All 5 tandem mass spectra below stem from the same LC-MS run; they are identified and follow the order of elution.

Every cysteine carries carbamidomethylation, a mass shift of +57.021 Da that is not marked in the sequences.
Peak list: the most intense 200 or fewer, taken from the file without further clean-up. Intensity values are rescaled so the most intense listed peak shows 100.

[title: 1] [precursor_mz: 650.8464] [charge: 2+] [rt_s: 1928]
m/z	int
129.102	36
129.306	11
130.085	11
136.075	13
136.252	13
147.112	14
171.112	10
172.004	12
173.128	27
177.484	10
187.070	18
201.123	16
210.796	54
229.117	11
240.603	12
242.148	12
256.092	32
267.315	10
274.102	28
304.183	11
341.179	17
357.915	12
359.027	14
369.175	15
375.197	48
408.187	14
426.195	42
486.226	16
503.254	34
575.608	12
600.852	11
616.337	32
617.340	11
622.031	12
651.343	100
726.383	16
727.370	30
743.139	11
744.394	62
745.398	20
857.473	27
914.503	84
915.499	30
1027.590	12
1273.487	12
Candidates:
1. EGSLGIQIQGGNK (very strong, 99%)
Monoisotopic mass: 1299.6783 Da
Intensity explained: 63%
Precursor neutral mass: 1299.678 Da
Peak annotations: 129.102 -> y1-H2O | 130.085 -> y1-NH3 | 147.112 -> y1 | 171.112 -> int(LG) | 173.128 -> int(SL-CO) | 187.070 -> b2 | 201.123 -> int(SL) | 242.148 -> int(IQ) | 256.092 -> b3-H2O | 274.102 -> b3 | 369.175 -> b4-H2O | 375.197 -> y4 | 426.195 -> b5-H2O | 486.226 -> y5-NH3 | 503.254 -> y5 | 616.337 -> y6 | 617.340 -> y6 13C | 727.370 -> y7-NH3 | 744.394 -> y7 | 745.398 -> y7 13C | 857.473 -> y8 | 914.503 -> y9 | 915.499 -> y9 13C | 1027.590 -> y10

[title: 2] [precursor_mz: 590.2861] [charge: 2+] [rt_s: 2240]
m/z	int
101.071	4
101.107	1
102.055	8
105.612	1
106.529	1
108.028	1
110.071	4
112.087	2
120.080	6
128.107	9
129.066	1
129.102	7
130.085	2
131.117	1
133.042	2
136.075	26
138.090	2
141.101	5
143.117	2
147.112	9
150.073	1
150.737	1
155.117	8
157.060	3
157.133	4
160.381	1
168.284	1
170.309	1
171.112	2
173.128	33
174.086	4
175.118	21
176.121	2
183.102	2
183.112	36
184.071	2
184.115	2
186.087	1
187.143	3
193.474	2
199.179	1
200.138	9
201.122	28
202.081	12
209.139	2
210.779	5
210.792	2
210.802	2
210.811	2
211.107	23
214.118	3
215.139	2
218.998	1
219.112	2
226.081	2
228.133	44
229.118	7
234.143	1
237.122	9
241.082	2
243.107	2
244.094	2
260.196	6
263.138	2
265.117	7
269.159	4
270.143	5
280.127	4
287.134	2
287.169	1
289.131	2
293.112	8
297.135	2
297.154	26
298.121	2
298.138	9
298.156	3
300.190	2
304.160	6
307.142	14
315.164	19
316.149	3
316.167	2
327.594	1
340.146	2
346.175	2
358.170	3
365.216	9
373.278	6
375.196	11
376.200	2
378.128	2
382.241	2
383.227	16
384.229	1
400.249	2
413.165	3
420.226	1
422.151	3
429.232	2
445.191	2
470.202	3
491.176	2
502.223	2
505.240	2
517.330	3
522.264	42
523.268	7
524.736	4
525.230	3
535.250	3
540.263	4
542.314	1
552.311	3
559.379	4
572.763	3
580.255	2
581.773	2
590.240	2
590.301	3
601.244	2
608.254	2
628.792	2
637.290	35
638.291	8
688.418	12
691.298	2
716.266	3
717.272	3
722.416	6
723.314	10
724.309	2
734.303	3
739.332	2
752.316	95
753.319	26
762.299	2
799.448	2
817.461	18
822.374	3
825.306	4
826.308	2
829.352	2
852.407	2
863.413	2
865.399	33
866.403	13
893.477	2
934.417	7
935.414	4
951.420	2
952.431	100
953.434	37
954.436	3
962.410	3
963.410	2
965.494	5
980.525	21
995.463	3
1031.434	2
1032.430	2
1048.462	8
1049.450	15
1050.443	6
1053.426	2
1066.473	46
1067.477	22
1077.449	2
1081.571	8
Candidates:
1. INSIDDFAER (very strong, 99%)
Monoisotopic mass: 1178.5568 Da
Intensity explained: 66%
Precursor neutral mass: 1178.558 Da
Peak annotations: 102.055 -> imm E | 112.087 -> imm R-NH3 | 120.080 -> imm F | 173.128 -> int(SI-CO) | 174.086 -> int(NS-CO) | 175.118 -> y1 | 176.121 -> y1 13C | 183.112 -> int(SI-H2O) | 184.071 -> int(NS-H2O) | 184.115 -> int(SI-H2O) 13C | 200.138 -> a2 | 201.122 -> int(SI) | 202.081 -> int(NS) | 211.107 -> b2-NH3 | 219.112 -> int(FA) | 228.133 -> b2 | 229.118 -> int(ID) | 287.134 -> y2-NH3 | 287.169 -> a3 | 297.154 -> b3-H2O | 298.138 -> b3-NH3 | 298.156 -> b3-H2O 13C | 304.160 -> y2 | 315.164 -> b3 | 316.149 -> int(SID) | 316.167 -> b3 13C | 358.170 -> y3-NH3 | 375.196 -> y3 | 376.200 -> y3 13C | 378.128 -> int(DDF) | 505.240 -> y4-NH3 | 522.264 -> y4 | 523.268 -> y4 13C | 524.736 -> y9-H2O 2+ | 525.230 -> y9-NH3 2+ | 581.773 -> parent-NH3 2+ | 637.290 -> y5 | 638.291 -> y5 13C | 734.303 -> y6-H2O | 752.316 -> y6 | 753.319 -> y6 13C | 865.399 -> y7 | 866.403 -> y7 13C | 934.417 -> y8-H2O | 935.414 -> y8-H2O 13C | 952.431 -> y8 | 953.434 -> y8 13C | 954.436 -> y8 13C2 | 1048.462 -> y9-H2O | 1049.450 -> y9-NH3 | 1066.473 -> y9 | 1067.477 -> y9 13C

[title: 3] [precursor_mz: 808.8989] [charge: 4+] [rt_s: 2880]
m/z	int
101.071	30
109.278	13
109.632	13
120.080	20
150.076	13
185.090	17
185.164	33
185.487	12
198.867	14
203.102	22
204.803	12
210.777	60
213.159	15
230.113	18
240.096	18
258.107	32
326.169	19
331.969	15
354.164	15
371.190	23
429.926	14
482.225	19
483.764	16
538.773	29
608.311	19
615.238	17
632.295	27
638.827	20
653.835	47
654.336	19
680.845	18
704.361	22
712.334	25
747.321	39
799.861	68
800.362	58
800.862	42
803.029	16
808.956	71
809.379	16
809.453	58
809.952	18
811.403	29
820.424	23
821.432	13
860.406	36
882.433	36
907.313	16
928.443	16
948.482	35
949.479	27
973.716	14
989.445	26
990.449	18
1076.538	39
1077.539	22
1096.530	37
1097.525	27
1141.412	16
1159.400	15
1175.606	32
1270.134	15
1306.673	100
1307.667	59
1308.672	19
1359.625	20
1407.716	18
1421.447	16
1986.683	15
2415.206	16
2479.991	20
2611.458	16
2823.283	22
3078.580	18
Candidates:
1. VLLNHGGEQQVTTEDGFTPIDVAVQQGHDK (strong, 90%)
Monoisotopic mass: 3231.5796 Da
Intensity explained: 49%
Precursor neutral mass: 3231.566 Da
Peak annotations: 101.071 -> imm Q | 120.080 -> imm F | 185.090 -> int(TT-H2O) | 185.164 -> a2 | 203.102 -> int(TT) | 213.159 -> b2 | 230.113 -> int(EQ-CO) | 240.096 -> int(EQ-H2O) | 258.107 -> int(EQ) | 326.169 -> int(PID) | 538.773 -> b10 2+ | 638.827 -> b12 2+ | 653.835 -> y12 2+ | 654.336 -> y12 2+ 13C | 680.845 -> b13-NH3 2+ | 704.361 -> y13 2+ | 712.334 -> y6 | 811.403 -> y7 | 820.424 -> b8 | 821.432 -> b8 13C | 882.433 -> y8 | 928.443 -> y17 2+ | 948.482 -> b9 | 949.479 -> b9 13C | 1076.538 -> b10 | 1077.539 -> b10 13C | 1096.530 -> y10 | 1097.525 -> y10 13C | 1175.606 -> b11 | 1306.673 -> y12 | 1307.667 -> y12 13C | 1308.672 -> y12 13C2 | 1407.716 -> y13

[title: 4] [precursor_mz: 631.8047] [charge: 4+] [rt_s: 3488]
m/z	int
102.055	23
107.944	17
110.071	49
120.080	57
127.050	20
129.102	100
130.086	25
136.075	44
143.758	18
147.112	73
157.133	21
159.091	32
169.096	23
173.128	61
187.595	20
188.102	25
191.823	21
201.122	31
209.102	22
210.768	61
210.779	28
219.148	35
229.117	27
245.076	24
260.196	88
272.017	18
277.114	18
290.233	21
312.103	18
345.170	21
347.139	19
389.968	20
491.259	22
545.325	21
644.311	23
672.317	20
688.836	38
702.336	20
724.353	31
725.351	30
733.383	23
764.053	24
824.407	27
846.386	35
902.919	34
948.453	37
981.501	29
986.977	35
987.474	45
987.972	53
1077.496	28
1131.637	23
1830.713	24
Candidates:
1. NTQAHPAIDEAAENMKDAIEDLK (strong, 90%)
Monoisotopic mass: 2523.1911 Da
Intensity explained: 45%
Precursor neutral mass: 2523.190 Da
Peak annotations: 102.055 -> imm E | 110.071 -> imm H | 129.102 -> y1-H2O | 130.086 -> y1-NH3 | 147.112 -> y1 | 188.102 -> a2 | 260.196 -> y2 | 644.311 -> y11-H2O 2+ | 688.836 -> y12 2+ | 702.336 -> b7-H2O | 724.353 -> y13 2+ | 846.386 -> y15 2+ | 902.919 -> y16 2+ | 948.453 -> b9 | 986.977 -> y18 2+ | 987.474 -> y18 2+ 13C | 987.972 -> y18 2+ 13C2 | 1077.496 -> b10

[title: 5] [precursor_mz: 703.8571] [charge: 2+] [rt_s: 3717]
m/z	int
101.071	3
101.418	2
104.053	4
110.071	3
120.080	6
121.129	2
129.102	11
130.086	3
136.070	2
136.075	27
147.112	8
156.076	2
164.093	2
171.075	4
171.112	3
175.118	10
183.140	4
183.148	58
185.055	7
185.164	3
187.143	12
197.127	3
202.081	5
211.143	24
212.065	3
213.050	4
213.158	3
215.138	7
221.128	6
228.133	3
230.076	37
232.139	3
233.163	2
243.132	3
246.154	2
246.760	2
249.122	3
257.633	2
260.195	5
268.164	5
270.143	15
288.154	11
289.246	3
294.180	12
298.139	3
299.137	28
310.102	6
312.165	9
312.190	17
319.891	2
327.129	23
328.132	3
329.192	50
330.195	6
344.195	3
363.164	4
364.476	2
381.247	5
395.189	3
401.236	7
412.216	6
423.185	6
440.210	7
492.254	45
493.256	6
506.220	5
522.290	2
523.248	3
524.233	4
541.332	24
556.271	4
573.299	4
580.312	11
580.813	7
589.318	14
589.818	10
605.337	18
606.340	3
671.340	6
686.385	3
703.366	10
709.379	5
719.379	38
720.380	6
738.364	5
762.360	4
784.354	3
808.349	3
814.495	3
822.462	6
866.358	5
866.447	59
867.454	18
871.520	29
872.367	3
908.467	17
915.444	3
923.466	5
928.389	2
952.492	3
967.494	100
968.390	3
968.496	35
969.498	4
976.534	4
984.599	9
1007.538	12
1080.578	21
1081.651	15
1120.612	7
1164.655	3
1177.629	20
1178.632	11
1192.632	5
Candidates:
1. DNPLTFNIYPGR (very strong, 99%)
Monoisotopic mass: 1405.6990 Da
Intensity explained: 71%
Precursor neutral mass: 1405.700 Da
Peak annotations: 120.080 -> imm F | 136.075 -> imm Y | 175.118 -> y1 | 183.148 -> int(PL-CO) | 187.143 -> int(LT-CO) | 197.127 -> int(LT-H2O) | 202.081 -> a2 | 211.143 -> int(PL) | 212.065 -> b2-H2O | 213.050 -> b2-NH3 | 215.138 -> int(LT) | 221.128 -> int(TF-CO) | 228.133 -> int(NI) | 230.076 -> b2 | 232.139 -> y2 | 249.122 -> int(TF) | 294.180 -> int(PLT-H2O) | 299.137 -> a3 | 310.102 -> b3-NH3 | 312.165 -> y3-NH3 | 312.190 -> int(PLT) | 327.129 -> b3 | 328.132 -> b3 13C | 329.192 -> y3 | 330.195 -> y3 13C | 363.164 -> int(TFN) | 412.216 -> a4 | 423.185 -> b4-NH3 | 440.210 -> b4 | 492.254 -> y4 | 493.256 -> y4 13C | 523.248 -> b5-H2O | 524.233 -> b5-NH3 | 573.299 -> int(PLTFN) | 580.312 -> y10-H2O 2+ | 580.813 -> y10-H2O 2+ 13C | 589.318 -> y10 2+ | 589.818 -> y10 2+ 13C | 605.337 -> y5 | 606.340 -> y5 13C | 686.385 -> int(PLTFNI) | 719.379 -> y6 | 720.380 -> y6 13C | 784.354 -> b7-H2O | 866.447 -> y7 | 867.454 -> y7 13C | 915.444 -> b8 | 967.494 -> y8 | 968.496 -> y8 13C | 969.498 -> y8 13C2 | 1080.578 -> y9 | 1177.629 -> y10 | 1178.632 -> y10 13C
Looks chimeric with: STVIVGLTDEFVK (2+, m/z 704.39): 147.112 -> y1 | 288.154 -> b3 | 401.236 -> b4 | 522.290 -> y4 | 738.364 -> y6 | 908.467 -> y8 | 1007.538 -> y9 | 1120.612 -> y10

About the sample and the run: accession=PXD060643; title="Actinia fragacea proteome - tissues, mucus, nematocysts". The sample was obtained from Actinia fragacea. The sample: extract: SDT buffer protein extract, trypsin digest. Enzyme: trypsin. Acquisition was done on Q Exactive HF.